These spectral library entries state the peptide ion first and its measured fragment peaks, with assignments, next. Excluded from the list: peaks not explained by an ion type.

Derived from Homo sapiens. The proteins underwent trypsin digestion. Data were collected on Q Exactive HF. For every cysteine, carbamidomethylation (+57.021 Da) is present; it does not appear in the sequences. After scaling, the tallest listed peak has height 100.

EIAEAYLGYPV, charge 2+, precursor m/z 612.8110
136.076 = 21 (immonium Y)
185.129 = 2 (IA internal)
193.097 = 2 (GY-CO internal)
197.129 = 15 (y2-H2O)
201.087 = 7 (AE internal)
215.139 = 100 (y2)
221.092 = 2 (GY internal)
233.129 = 3 (YP-CO internal)
235.108 = 20 (AY internal)
243.134 = 4 (b2)
249.160 = 2 (YL-CO internal)
261.123 = 1 (YP internal)
272.124 = 7 (AEA internal)
277.155 = 2 (YL internal)
296.160 = 3 (b3-H2O)
314.173 = 4 (b3)
334.176 = 2 (YLG internal)
364.151 = 2 (EAY internal)
385.209 = 2 (IAEA internal)
405.214 = 1 (AYLG internal)
425.204 = 3 (b4-H2O)
443.215 = 1 (b4)
496.240 = 5 (b5-H2O)
677.316 = 2 (b6)
ID confidence: 99%

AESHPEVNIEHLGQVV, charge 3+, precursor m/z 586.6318
110.072 = 100 (immonium H)
118.086 = 66 (y1)
173.092 = 12 (a2)
201.087 = 8 (b2)
217.155 = 15 (y2)
380.193 = 8 (IEH internal)
397.183 = 38 (a4)
407.166 = 20 (b4-H2O)
425.178 = 37 (b4)
436.230 = 10 (HLGQ internal)
622.288 = 45 (b11²⁺)
651.275 = 9 (b6)
678.831 = 15 (b12²⁺)
707.341 = 37 (b13²⁺)
750.338 = 11 (b7)
771.371 = 23 (b14²⁺)
771.872 = 24 (b14²⁺+i)
864.384 = 22 (b8)
977.465 = 14 (b9)
1106.510 = 53 (b10)
ID confidence: 99%

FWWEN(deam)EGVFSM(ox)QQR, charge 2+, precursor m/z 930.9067
120.081 = 62 (immonium F)
159.092 = 91 (immonium W)
175.119 = 15 (y1)
245.077 = 4 (EN(deam) internal)
286.152 = 4 (y2-NH3)
288.135 = 4 (WE-CO internal)
303.179 = 5 (y2)
306.160 = 76 (a2)
316.129 = 18 (WE internal)
334.155 = 100 (b2)
431.157 = 5 (WEN(deam) internal)
431.236 = 13 (y3)
502.209 = 6 (WWE internal)
514.273 = 4 (y4-CH4SO)
520.229 = 14 (b3)
578.273 = 6 (y4)
601.305 = 27 (y5-CH4SO)
649.276 = 6 (b4)
665.305 = 32 (y5)
748.373 = 62 (y6-CH4SO)
812.372 = 59 (y6)
847.442 = 7 (y7-CH4SO)
904.465 = 54 (y8-CH4SO)
911.444 = 5 (y7)
968.461 = 40 (y8)
1033.505 = 29 (y9-CH4SO)
1097.502 = 18 (y9)
1148.535 = 40 (y10-CH4SO)
1212.529 = 26 (y10)
1277.581 = 39 (y11-CH4SO)
1341.576 = 19 (y11)
1463.657 = 46 (y12-CH4SO)
1527.653 = 16 (y12)
ID confidence: 99%